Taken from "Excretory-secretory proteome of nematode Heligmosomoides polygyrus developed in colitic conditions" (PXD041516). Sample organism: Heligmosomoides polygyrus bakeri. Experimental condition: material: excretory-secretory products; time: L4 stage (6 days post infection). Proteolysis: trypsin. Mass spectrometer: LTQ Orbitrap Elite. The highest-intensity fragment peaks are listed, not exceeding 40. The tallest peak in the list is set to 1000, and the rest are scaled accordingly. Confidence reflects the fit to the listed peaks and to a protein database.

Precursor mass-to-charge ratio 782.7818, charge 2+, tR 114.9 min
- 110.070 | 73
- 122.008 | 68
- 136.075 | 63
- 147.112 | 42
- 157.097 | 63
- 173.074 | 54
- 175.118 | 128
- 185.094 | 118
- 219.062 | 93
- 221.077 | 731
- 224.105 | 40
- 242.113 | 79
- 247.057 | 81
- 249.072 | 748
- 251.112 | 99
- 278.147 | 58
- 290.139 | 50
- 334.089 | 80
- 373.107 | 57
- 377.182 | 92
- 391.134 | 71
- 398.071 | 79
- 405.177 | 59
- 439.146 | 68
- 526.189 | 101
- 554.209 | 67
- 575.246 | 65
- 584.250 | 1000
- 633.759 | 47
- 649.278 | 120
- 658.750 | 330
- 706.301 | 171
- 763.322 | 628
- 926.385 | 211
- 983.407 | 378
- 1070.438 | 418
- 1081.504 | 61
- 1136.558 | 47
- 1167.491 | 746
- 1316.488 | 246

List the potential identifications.
C[Methylthio]VC[Methylthio]PSGYGGPLC[Methylthio]DR - 99%

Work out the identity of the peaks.
mz,ion
122.01,a1
136.08,imm Y
157.10,internal PS-CO
175.12,y1
185.09,internal PS
219.06,internal C[Methylthio]P-CO
221.08,a2
242.11,internal PSG
247.06,internal C[Methylthio]P
249.07,b2
334.09,internal C[Methylthio]PS
398.07,b3
405.18,internal PSGY
439.15,y3
575.25,y11-H2O++
584.25,y11++
649.28,y5
658.75,y12++
706.30,y6
763.32,y7
926.39,y8
983.41,y9
1070.44,y10
1167.49,y11
1316.49,y12